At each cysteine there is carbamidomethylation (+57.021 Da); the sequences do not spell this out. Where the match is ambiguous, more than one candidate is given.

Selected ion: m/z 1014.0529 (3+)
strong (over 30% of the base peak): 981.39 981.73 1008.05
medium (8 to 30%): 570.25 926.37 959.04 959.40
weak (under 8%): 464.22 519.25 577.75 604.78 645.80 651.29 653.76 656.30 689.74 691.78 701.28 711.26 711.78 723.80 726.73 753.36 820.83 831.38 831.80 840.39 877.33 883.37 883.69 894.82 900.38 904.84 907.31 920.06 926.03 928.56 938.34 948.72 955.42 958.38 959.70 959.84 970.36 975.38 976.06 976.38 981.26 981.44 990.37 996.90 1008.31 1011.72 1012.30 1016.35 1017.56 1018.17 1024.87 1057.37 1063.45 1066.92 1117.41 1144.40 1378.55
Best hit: S[Phospho]PEGPREEEAAGGEEES[Phospho]PDSSPHGEASR
Match confidence: strong
Alternative assignments: none in contention
Mods: phosphorylation on S1 and phosphorylation on S17 | Molecular formula: C114H176N36O58P2 | Monoisotopic mass: 3039.1404 Da | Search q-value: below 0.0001 | Protein: Chloride intracellular channel protein 6 (CLIC6, Q96NY7) | Position in protein: 377-404 | Order not fixed by the main ion series: S1-P2, E3-E9, A10-E16, P18-D19, P22-H23, G24-R28
Assignments:
y9++ 464.22
y5 519.25
y11++ 570.25
y12++ 653.76
y7 753.36
y8 840.39
y26+++ 926.03
y26+++ iso1 926.37
y19++ 975.38
prec-H3PO4+++ 981.39
prec-H3PO4+++ iso1 981.73
prec-H2O+++ 1008.05
b19++ 1057.37
b21++ 1144.40

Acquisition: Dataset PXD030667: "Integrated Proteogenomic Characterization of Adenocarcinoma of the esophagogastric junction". The sample material stems from Homo sapiens. The peptides result from digestion with trypsin. Source instrument: autoflex.